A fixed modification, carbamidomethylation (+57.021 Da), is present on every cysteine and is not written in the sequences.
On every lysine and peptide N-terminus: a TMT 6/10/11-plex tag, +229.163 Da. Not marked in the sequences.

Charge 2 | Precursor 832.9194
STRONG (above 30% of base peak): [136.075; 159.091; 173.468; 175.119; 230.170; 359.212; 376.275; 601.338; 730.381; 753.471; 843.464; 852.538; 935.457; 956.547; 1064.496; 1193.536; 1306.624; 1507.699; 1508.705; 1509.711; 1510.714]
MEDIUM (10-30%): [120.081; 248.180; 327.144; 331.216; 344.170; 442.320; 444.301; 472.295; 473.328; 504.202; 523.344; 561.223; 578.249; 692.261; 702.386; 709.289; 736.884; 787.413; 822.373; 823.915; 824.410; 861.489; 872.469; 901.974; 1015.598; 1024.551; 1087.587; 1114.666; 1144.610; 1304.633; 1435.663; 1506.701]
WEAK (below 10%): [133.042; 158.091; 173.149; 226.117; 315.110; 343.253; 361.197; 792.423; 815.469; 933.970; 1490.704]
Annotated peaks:
- C(cam) immonium, 133.042
- y1-NH3, 158.091
- W immonium, 159.091
- y1, 175.119
- intact tag, 230.170
- a1, 331.216
- y2-NH3, 344.170
- b1, 359.212
- y2, 361.197
- a2, 444.301
- b2, 472.295
- y3-NH3, 504.202
- y4-NH3, 561.223
- y4, 578.249
- b3, 601.338
- y5-NH3, 692.261
- a4, 702.386
- y5, 709.289
- b4, 730.381
- a5, 815.469
- y6, 822.373
- p-H2O 2+, 823.915
- p-NH3 2+, 824.410
- b5, 843.464
- y7, 935.457
- b6, 956.547
- y8, 1064.496
- b7, 1087.587
- b8, 1144.610
- y9, 1193.536
- b9, 1304.633
- y10, 1306.624
Peptide matches:
1) EIEEILMGCWR (confidence 99%)
Molecular formula: C70[13C]4H118N17[15N]O21S2
Monoisotopic mass: 1663.8265 Da
Explained intensity: 54%
Protein's organism: Chaetomium thermophilum

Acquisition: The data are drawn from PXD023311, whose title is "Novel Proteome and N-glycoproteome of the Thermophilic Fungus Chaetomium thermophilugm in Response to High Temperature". Sample origin: Thermochaetoides thermophila. Recorded for this sample: strain: CGMCC 3.17990; material: mycelium; medium: CCM medium; time: 3 days growth; temperature: 30, 50 and 55 °C mixed in one TMT set; fraction: 1. The proteins were cleaved with trypsin. Peptides were fragmented with HCD and the spectra were recorded on Q Exactive Plus.